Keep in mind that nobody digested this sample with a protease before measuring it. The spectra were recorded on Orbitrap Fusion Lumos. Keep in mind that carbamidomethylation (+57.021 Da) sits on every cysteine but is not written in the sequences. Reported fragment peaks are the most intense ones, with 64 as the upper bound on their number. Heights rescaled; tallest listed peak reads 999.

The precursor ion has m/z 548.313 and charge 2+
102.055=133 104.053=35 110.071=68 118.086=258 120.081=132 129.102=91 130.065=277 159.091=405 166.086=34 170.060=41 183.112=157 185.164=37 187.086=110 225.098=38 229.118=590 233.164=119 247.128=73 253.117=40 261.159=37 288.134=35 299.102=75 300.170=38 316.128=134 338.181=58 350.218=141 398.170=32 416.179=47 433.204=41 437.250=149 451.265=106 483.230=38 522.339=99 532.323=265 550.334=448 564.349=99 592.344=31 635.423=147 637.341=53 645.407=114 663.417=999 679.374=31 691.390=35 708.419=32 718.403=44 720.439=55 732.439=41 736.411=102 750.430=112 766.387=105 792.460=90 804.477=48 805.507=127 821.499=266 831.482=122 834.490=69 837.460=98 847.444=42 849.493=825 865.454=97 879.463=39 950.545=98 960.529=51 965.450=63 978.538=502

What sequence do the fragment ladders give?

Taking the precursor at m/z 548.313 with its charge of 2+, we get a neutral mass of 1094.611 Da.

Reading the y ions from the C-terminus, with water plus a proton (19.018) as the start:
y1 118.086: +99.068 = V
y2 247.128: +129.042 = E
y3 433.204: +186.076 = W
Remainder from the last y ion to MH+: 662.41 = an unresolved gap

Start at 1.007 (a proton) and follow the b series from the N-terminus:
b? 350.218: +349.211 = an unresolved gap
b? 437.250: +87.032 = S
b? 550.334: +113.084 = L/I
b? 663.417: +113.083 = L/I
b? 849.493: +186.076 = W
b? 978.538: +129.045 = E
From the end of the b ladder to the whole peptide (MH+, less water): 99.07 = V

Together the steps give {349.211}SLLWEV, with each open stretch written as its mass. L stands for leucine or isoleucine, which have the same mass.

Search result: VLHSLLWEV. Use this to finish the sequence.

VLH accounts for the 349.211 gap (calc. 349.211).
Whole peptide: calculated 1094.612 Da, measured 1094.611.

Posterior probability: 0.99
Interpreted peaks: 663.417 is b6; 849.493 is b7; 229.118 is y2-H2O; 978.538 is b8; 550.334 is b5; 159.091 is Imm-W; 821.499 is a7; 532.323 is b5-H2O; 118.086 is y1; 437.250 is b4; 635.423 is a6; 350.218 is b3; 316.128 is WE internal; 102.055 is Imm-E; 831.482 is b7-H2O; 645.407 is b6-H2O; 451.265 is LHSL internal; 522.339 is a5; 950.545 is a8; 865.454 is y7-H2O; 247.128 is y2; 110.071 is Imm-H; 338.181 is LHS internal; 960.529 is b8-H2O; 433.204 is y3; 300.170 is LW internal; 225.098 is HS internal; 185.164 is a2; 288.134 is WE-CO internal